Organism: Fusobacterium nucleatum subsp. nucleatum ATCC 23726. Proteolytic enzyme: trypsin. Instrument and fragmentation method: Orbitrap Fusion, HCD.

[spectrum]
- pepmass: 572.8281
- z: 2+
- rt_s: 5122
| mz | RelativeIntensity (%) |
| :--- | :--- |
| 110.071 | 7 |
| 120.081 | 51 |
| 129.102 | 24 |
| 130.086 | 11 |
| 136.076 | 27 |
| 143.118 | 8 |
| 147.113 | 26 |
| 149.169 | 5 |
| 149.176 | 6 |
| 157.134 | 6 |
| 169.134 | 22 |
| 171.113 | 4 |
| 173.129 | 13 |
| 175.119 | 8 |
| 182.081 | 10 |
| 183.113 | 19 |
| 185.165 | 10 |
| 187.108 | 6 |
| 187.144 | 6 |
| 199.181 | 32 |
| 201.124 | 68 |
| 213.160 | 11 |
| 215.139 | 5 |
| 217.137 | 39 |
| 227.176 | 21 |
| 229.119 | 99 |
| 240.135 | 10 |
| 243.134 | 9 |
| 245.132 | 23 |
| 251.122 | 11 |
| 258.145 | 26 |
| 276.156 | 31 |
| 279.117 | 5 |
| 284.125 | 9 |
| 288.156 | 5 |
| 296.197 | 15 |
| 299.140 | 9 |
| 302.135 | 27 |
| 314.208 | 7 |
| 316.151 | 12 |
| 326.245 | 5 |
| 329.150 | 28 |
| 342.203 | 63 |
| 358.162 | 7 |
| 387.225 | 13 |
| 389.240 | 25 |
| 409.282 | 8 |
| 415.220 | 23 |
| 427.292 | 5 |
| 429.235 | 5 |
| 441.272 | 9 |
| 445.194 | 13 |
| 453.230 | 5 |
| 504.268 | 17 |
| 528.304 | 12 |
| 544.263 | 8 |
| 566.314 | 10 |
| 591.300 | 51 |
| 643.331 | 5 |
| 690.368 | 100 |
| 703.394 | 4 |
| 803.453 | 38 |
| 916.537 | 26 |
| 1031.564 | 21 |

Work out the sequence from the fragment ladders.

Precursor m/z 572.8281, charge 2+, neutral mass 1143.642 Da.

y series read C-terminus first; origin at water plus a proton (19.018):
y1 147.113: +128.095 = K
y2 276.156: +129.043 = E
y3 389.240: +113.084 = L/I
y4 504.268: +115.028 = D
y5 591.300: +87.032 = S
y6 690.368: +99.068 = V
y7 803.453: +113.085 = L/I
y8 916.537: +113.084 = L/I
y9 1031.564: +115.027 = D
Last y -> MH+ (whole peptide): 113.08 = L/I

Beginning at a proton (1.007), read the b ions from the N-terminus:
b2 229.119: +228.112 = possibly D + L/I, or E + V, or M + P
b3 342.203: +113.084 = L/I

This spectrum was matched to IDLIVSDIEK, which has a computed mass of 1143.639 Da. Note that the steps do not separate L from I.

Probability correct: 99%
Explained peaks: [(129.10, "y1-H2O+"), (130.09, "y1-NH3+"), (147.11, "y1+"), (185.17, "internal IV-CO"), (187.11, "internal VS"), (199.18, "internal LI-CO"), (201.12, "a2+"), (213.16, "internal IV"), (215.14, "internal IE-CO"), (227.18, "internal LI"), (229.12, "b2+"), (243.13, "internal IE"), (258.15, "y2-H2O+"), (276.16, "y2+"), (284.13, "internal VSD-H2O"), (302.14, "internal VSD"), (314.21, "a3+"), (316.15, "internal SDI"), (326.25, "internal LIV"), (342.20, "b3+"), (358.16, "internal DIE"), (389.24, "y3+"), (415.22, "internal IVSD"), (441.27, "internal DLIV"), (445.19, "internal SDIE"), (504.27, "y4+"), (591.30, "y5+"), (690.37, "y6+"), (803.45, "y7+"), (916.54, "y8+"), (1031.56, "y9+")]